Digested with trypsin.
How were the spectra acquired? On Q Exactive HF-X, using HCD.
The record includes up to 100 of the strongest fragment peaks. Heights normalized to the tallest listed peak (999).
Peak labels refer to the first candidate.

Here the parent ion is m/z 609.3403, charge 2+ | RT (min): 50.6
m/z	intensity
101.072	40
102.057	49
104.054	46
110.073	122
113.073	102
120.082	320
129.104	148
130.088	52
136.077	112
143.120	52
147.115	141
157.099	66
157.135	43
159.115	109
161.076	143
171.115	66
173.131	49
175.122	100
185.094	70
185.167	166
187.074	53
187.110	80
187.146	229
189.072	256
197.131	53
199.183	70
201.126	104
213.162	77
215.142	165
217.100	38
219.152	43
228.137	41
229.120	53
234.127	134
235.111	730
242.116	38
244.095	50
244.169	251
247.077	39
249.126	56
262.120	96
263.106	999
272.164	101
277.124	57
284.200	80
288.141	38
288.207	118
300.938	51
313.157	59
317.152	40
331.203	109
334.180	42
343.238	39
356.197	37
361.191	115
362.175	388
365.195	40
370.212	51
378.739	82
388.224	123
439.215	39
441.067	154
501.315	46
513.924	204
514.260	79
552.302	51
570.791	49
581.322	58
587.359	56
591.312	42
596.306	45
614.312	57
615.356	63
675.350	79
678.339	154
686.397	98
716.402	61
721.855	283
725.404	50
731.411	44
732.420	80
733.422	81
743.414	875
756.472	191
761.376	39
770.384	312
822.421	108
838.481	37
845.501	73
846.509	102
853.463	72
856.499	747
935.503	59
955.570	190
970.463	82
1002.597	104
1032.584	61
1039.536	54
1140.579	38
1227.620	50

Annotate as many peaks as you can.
[(147.115, "y1"), (244.169, "y2"), (331.203, "y3"), (388.224, "y4"), (615.356, "y6"), (686.397, "y7"), (743.414, "y8"), (856.499, "y9"), (955.570, "y10"), (263.106, "b2"), (362.175, "b3"), (129.104, "y1-18"), (130.088, "y1-17"), (370.212, "y4-18"), (725.404, "y8-18"), (235.111, "a2"), (334.180, "a3"), (143.120, "LG-28 internal"), (157.099, "SP-28 internal"), (171.115, "LG internal"), (185.094, "SP internal"), (185.167, "VL-28 internal"), (213.162, "VL internal"), (228.137, "NI internal"), (242.116, "GSP internal"), (356.197, "LGAN internal"), (120.082, "imm. F")]

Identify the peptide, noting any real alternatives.
N(deam)FVLGANIGSPK [98%]

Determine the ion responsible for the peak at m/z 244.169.
The peak at m/z 244.169 comes from y2, that is, the last 2 residues (PK), charge 1+.